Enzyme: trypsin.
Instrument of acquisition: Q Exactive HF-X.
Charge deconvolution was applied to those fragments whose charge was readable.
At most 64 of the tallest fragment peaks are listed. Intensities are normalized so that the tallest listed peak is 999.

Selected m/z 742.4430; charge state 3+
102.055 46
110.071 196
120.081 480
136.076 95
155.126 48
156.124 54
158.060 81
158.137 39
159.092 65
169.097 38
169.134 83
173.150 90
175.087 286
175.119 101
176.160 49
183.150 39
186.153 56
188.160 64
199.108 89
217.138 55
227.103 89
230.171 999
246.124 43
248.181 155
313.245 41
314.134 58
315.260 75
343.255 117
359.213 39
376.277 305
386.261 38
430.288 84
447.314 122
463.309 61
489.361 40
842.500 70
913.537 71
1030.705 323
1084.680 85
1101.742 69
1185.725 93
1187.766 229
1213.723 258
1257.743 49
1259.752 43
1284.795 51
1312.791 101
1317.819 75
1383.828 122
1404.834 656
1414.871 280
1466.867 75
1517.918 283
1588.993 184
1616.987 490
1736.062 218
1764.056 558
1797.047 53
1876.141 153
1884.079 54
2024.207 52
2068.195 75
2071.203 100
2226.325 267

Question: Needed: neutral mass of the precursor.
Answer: Computed: 2224.307 Da. Method: (m/z − 1.00728) × 3.

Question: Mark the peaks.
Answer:
376.277	y1
447.314	y2
842.500	y5
913.537	y6
343.255	b1
430.288	b2
1084.680	b6
1213.723	b7
1312.791	b8
1383.828	b9
1466.867	b10-H2O
315.260	a1
1185.725	a7
1284.795	a8
102.055	imm. E
120.081	imm. F
230.171	whole tag

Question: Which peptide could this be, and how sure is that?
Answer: (+229.16)-LSPK(+229.16)AEEVATFFAK(+229.16)
Conf.: near certain

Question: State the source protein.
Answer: DNA topoisomerase 1 (TOP1, P11387), residues 249 to 262.

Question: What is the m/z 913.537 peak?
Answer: m/z 913.537 is due to y6, that is, the last 6 residues (ATFFAK), charge 1+.